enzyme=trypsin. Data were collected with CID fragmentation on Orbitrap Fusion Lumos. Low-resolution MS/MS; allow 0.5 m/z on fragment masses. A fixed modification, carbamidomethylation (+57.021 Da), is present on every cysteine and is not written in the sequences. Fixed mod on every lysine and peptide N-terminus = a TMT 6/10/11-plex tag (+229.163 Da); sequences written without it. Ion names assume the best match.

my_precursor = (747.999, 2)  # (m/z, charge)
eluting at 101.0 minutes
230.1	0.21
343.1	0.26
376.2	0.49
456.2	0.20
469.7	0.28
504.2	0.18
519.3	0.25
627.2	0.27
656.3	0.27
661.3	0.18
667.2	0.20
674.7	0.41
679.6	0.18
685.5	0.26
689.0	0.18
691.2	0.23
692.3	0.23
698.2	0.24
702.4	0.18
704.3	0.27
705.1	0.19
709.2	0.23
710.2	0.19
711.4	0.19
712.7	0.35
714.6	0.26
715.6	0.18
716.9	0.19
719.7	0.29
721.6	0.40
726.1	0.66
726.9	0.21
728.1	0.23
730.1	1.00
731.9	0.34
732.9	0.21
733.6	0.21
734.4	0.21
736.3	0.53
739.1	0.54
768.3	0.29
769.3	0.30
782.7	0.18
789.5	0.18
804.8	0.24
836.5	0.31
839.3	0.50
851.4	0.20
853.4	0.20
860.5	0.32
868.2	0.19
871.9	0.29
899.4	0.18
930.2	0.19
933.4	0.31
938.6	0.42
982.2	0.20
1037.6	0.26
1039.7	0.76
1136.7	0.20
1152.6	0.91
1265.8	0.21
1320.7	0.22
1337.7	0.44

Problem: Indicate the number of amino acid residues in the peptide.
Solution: Its length is 12 residues.

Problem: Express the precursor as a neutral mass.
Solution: 1493.983 Da. Working: subtract the proton mass 1.00728 from the m/z, then multiply by 2.

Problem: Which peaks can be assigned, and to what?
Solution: y(6) = 656.3; y(7) +I = 769.3; y(8) +V = 868.2; y(10) +GN = 1039.7; y(11) +L = 1152.6; b(1) +L = 343.1; b(2) +L = 456.2; b(4) +GN = 627.2; b(5) +V = 726.1; b(6) +I = 839.3; b(7) +V = 938.6; b(8) +V = 1037.6; b(9) +V = 1136.7; b(11) +LA = 1320.7; y(8)-NH3 = 851.4; b(5)-NH3 = 709.2; a(5) = 698.2; parent-H2O(2+) = 739.1

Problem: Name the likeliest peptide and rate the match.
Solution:
1. LLGNVIVVVLAR [90%]
2. LLGNVLVVVLAR [10%]

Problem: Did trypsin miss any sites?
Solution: No site was missed.

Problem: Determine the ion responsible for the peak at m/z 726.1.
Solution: The annotation at m/z 726.1 is b(5), which stands for the first 5 residues (LLGNV), charge 1+.

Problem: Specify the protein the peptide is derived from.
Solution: Hemoglobin subunit beta (HBB, P02067), residues 106 to 117; it is shared, with other genes numbering 10.